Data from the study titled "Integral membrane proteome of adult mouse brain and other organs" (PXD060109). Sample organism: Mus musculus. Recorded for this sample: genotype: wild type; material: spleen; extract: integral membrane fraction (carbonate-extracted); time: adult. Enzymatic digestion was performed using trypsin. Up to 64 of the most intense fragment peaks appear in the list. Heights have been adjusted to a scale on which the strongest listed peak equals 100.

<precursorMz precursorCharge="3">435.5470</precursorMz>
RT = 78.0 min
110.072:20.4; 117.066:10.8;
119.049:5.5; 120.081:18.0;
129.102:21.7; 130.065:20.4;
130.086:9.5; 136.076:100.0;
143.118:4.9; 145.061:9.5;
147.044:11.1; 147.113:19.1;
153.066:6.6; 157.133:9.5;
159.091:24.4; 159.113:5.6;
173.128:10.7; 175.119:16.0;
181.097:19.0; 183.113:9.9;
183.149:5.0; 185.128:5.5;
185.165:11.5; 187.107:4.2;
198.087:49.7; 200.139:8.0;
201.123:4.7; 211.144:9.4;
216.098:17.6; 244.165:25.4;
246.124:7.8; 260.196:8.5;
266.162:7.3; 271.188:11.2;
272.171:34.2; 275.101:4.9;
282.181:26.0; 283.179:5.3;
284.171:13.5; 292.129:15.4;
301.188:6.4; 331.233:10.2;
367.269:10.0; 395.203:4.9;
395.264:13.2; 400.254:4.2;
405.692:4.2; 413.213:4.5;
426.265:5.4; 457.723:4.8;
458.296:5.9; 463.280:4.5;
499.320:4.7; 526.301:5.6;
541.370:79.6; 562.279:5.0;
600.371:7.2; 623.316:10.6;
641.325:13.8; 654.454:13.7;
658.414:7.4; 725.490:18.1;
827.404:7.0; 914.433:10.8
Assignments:
110.07 → imm H
129.10 → y1-H2O
130.09 → y1-NH3
136.08 → imm Y
147.11 → y1
159.09 → imm W
266.16 → y2-H2O
275.10 → b2-NH3
284.17 → y2
292.13 → b2
395.20 → y3-H2O
405.69 → y6-NH3++
413.21 → y3
457.72 → y7++
526.30 → y4
562.28 → y9-H2O++
623.32 → y5-H2O
641.33 → y5
827.40 → y6
914.43 → y7
Interpretation: YQVSWS[+27.9949]LEHK
Reliability: very likely, 90%
Theoretical neutral mass: 1303.6197 Da
Error: -0.4 ppm
Share of listed intensity explained: 35%
Bond coverage: 8 of 9
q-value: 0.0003
Source protein: Translocon-associated protein subunit delta (Ssr4, Q62186)
Protein positions: 85-94
Observed mass: 1303.619 Da
Order not shown by the fragments: Y1-Q2